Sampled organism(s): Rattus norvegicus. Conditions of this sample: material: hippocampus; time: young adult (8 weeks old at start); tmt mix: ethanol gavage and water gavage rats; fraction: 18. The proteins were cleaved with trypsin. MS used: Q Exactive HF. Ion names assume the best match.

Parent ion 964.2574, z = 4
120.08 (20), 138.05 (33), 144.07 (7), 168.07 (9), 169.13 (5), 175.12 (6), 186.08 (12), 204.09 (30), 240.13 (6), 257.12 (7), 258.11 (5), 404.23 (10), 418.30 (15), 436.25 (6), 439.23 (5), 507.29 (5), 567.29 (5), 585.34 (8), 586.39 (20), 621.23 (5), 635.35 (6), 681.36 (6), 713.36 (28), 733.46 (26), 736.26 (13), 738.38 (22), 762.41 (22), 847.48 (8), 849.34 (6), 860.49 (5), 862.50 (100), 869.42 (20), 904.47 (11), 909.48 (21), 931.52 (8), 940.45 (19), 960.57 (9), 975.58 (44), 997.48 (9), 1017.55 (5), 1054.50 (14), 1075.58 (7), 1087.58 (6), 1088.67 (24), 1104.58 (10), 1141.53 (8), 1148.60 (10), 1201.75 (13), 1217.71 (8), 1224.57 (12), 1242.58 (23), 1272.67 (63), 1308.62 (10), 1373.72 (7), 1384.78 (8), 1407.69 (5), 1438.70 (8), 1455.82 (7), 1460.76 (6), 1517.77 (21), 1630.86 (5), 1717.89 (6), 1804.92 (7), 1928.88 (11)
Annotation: 175.12 = y1 | 404.23 = y3 | 904.47 = y7 | 1017.55 = y8 | 1104.58 = y9 | 1272.67 = y11 | 1373.72 = y12 | 1460.76 = y13 | 1517.77 = y14 | 1630.86 = y15 | 1717.89 = y16 | 1804.92 = y17 | 418.30 = b1 | 586.39 = b3 | 733.46 = b4 | 862.50 = b5 | 975.58 = b6 | 1088.67 = b7 | 1201.75 = b8 | 621.23 = int PFSC[Carbamidomethyl]E | 736.26 = int PFSC[Carbamidomethyl]ED | 120.08 = immonium F
Interpretation: [TMTpro]-LPAFELLIPFSC[Carbamidomethyl]EDLSSLGSTPASLC[Carbamidomethyl]QLVTQR
Est. probability: 99%
Other contenders: none close
Mods: a TMTpro tag on the N-terminus, carbamidomethylation on C12 and carbamidomethylation on C26; Error: +1.0 ppm; Intensity explained: 48%; Cleavages seen: 19 of 31; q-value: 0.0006; Source protein: NLR family member X1 (Nlrx1, Q5FVQ8); Precursor neutral mass: 3853.000 Da